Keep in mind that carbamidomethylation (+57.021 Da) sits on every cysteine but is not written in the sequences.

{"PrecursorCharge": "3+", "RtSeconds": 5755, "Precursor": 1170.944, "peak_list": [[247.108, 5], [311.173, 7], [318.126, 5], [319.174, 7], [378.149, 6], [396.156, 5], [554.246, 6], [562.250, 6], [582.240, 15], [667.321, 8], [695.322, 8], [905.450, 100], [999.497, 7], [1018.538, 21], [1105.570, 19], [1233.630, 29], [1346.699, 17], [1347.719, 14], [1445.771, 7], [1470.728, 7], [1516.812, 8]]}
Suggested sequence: YTMWIPLYPLGCLSEAVAVIQSIPVFNESGR (prob. 0.90)
PTMs: only the fixed ones; Calculated mass: 3509.7727 Da; Matched intensity: 86%; Backbone bonds with an ion: 12 of 30; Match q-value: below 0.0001; Precursor neutral mass: 3509.810 Da; Stretches of unproven order: Y1-M3, P6-L7, Y8-V17, I23-F26, N27-E28, S29-R31
Peak identities: 905.45 = b(7) | 1233.63 = y(11) | 1018.54 = y(9) | 1105.57 = y(10) | 1346.70 = y(12) | 582.24 = b(4) | 1516.81 = y(14) | 695.32 = b(5) | 319.17 = y(3) | 1445.77 = y(13) | 378.15 = b(3)-H2O | 554.25 = a(4) | 562.25 = y(5) | 396.16 = b(3) | 318.13 = int MW | 247.11 = b(2)-H2O

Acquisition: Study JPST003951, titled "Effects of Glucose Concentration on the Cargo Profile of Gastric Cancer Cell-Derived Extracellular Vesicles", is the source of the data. Species sampled: Mus musculus. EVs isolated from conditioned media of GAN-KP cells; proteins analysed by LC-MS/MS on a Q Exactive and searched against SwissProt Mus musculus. The sample: strain: GAN-KP gastric cancer cells; material: extracellular vesicles from conditioned medium. Protein digestion was performed with trypsin. Analysis was carried out on Q Exactive.